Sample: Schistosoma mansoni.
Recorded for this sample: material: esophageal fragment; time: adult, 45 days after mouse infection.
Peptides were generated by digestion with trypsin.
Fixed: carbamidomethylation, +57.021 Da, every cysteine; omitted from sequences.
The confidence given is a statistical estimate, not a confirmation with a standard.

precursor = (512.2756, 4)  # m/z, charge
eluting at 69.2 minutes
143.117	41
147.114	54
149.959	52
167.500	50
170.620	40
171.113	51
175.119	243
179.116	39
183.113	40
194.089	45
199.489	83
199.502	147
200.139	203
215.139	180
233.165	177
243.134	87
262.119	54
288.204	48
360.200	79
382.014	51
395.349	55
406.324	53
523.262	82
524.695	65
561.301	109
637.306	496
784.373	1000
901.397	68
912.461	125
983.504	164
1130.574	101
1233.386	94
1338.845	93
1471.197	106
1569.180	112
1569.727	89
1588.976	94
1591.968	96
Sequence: VAKDFIELFAKFNYANR [99%]
Mods: none | Molecular formula: C97H144N24O25 | Mass error: -0.1 ppm | Matched intensity: 63% | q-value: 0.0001 | Protein: Innexin (inx, G4V7R2) | Position in protein: 2-18 | Measured neutral mass: 2045.073 Da
Explained peaks:
mz,ion
175.119,y1+
360.200,y3+
523.262,y4+
637.306,y5+
784.373,y6+
912.461,y7+
983.504,y8+
1130.574,y9+
171.113,b2+
561.301,b5+
143.117,a2+
200.139,internal-AK
215.139,internal-IE-CO
243.134,internal-IE
262.119,internal-FN